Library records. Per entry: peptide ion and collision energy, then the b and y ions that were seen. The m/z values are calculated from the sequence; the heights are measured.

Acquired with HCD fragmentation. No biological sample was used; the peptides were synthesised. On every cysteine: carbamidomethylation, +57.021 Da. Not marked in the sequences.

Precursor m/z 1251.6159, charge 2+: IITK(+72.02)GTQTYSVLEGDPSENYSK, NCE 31
147.11 8 y(1)
227.18 22 b(2)
234.14 12 y(2)
328.22 3 b(3)
397.21 8 y(3)
511.25 27 y(4)
528.34 2 b(4)
585.36 5 b(5)
640.29 10 y(5)
669.31 1 y(12) 2+
686.41 3 b(6)
727.33 6 y(6)
814.47 2 b(7)
824.38 100 y(7)
915.51 9 b(8)
939.41 5 y(8)
996.43 42 y(9)
1078.58 4 b(9)
1125.47 27 y(10)
1138.53 2 y(20) 2+
1165.61 3 b(10)
1238.55 37 y(11)
1337.62 11 y(12)
1424.65 25 y(13)
1587.72 15 y(14)
1688.77 10 y(15)
1816.82 1 y(16)
1974.89 1 y(18)

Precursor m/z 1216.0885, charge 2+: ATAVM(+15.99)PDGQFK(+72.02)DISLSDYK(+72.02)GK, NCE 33
147.11 7 y(1)
173.09 20 b(2)
204.13 48 y(2)
244.13 53 b(3)
343.20 77 b(4)
404.25 93 y(3)
490.23 26 b(5)
567.31 72 y(4)
682.34 32 y(5)
769.37 74 y(6)
882.46 32 y(7)
969.49 100 y(8)
971.48 20 y(16) 2+
1082.57 48 y(9)
1180.57 3 y(20) 2+
1197.60 59 y(10)
1397.72 34 y(11)
1544.78 29 y(12)
1729.86 14 y(14)
1941.94 24 y(16)

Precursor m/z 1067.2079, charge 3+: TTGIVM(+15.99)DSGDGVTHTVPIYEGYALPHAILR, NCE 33
175.12 54 y(1)
203.10 17 b(2)
260.12 38 b(3)
288.20 43 y(2)
305.20 3 y(5) 2+
353.72 7 y(6) 2+
373.21 44 b(4)
401.29 7 y(3)
472.28 7 b(5)
472.32 6 y(4)
555.82 2 y(10) 2+
609.38 5 y(5)
620.35 3 y(11) 2+
706.44 95 y(6)
794.37 7 b(16) 2+
806.95 12 y(14) 2+
819.52 24 y(7)
890.56 31 y(8)
975.53 5 y(17) 2+
1026.06 4 y(18) 2+
1053.62 14 y(9)
1104.10 9 y(20) 2+
1110.64 44 y(10)
1191.05 14 b(23) 2+
1239.68 27 y(11)
1247.59 10 b(24) 2+
1291.16 7 y(24) 2+
1364.67 9 y(25) 2+
1387.62 6 b(14)
1402.75 35 y(12)
1414.21 4 y(26) 2+
1488.66 3 b(15)
1515.83 6 y(13)
1587.73 8 b(16)
1612.88 100 y(14)
1711.95 9 y(15)
1813.00 10 y(16)

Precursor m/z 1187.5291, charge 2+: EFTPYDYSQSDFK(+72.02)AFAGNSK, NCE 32
147.11 16 y(1)
234.14 20 y(2)
277.12 21 b(2)
348.19 14 y(3)
378.17 12 b(3)
405.21 65 y(4)
475.22 5 b(4)
476.25 75 y(5)
623.31 100 y(6)
638.28 6 b(5)
694.35 54 y(7)
811.38 1 y(14) 2+
894.47 31 y(8)
916.37 1 b(7)
998.95 30 y(17) 2+
1041.54 21 y(9)
1049.47 2 y(18) 2+
1123.01 7 y(19) 2+
1156.56 24 y(10)
1243.60 26 y(11)
1371.65 21 y(12)
1458.69 36 y(13)
1621.75 10 y(14)
1680.71 1 b(13)
1736.78 7 y(15)
1969.85 2 b(16)
1996.89 1 y(17)

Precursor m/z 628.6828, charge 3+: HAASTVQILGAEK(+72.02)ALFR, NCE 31
175.12 31 y(1)
209.10 11 b(2)
234.61 1 b(5) 2+
280.14 4 b(3)
284.15 20 b(6) 2+
322.19 33 y(2)
348.18 20 b(7) 2+
367.17 3 b(4)
404.72 9 b(8) 2+
418.24 9 y(6) 2+
435.27 19 y(3)
453.76 5 y(7) 2+
461.26 6 b(9) 2+
468.22 16 b(5)
482.27 3 y(8) 2+
489.77 4 b(10) 2+
506.31 21 y(4)
525.29 2 b(11) 2+
538.81 6 y(9) 2+
567.29 21 b(6)
689.87 1 b(13) 2+
695.35 75 b(7)
706.42 15 y(5)
781.93 3 b(15) 2+
808.43 49 b(8)
835.47 32 y(6)
838.47 3 y(15) 2+
906.50 14 y(7)
921.52 3 b(9)
963.53 100 y(8)
978.54 4 b(10)
1049.57 1 b(11)
1076.61 29 y(9)
1178.62 2 b(12)
1189.69 8 y(10)
1317.75 1 y(11)

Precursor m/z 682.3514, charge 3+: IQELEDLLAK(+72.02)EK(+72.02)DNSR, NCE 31
175.12 100 y(1)
242.15 51 b(2)
262.15 19 y(2)
346.17 8 y(5) 2+
371.19 44 b(3)
376.19 19 y(3)
484.28 22 b(4)
491.22 33 y(4)
510.75 11 y(7) 2+
546.27 18 y(8) 2+
602.81 10 y(9) 2+
613.34 19 b(10) 2+
691.34 61 y(5)
716.87 6 y(11) 2+
728.35 14 b(6)
820.38 57 y(6)
841.43 17 b(7)
892.45 4 b(14) 2+
954.51 3 b(8)
966.48 42 y(15) 2+
1020.50 42 y(7)
1025.55 5 b(9)
1091.53 34 y(8)
1317.70 3 y(10)
1432.73 2 y(11)

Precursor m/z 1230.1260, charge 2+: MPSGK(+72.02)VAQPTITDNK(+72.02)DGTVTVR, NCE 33
175.12 11 y(1)
229.10 5 b(2)
274.19 3 y(2)
316.13 5 b(3)
373.15 4 b(4)
375.24 6 y(3)
474.30 3 y(4)
573.27 32 b(5)
632.37 56 y(6)
672.34 23 b(6)
743.38 13 b(7)
747.40 7 y(7)
794.91 3 y(14) 2+
871.43 13 b(8)
947.52 3 y(8)
1061.56 29 y(9)
1176.59 8 y(10)
1277.63 24 y(11)
1390.72 6 y(12)
1491.76 6 y(13)
1588.82 100 y(14)
1716.88 9 y(15)
1787.91 28 y(16)
1886.98 9 y(17)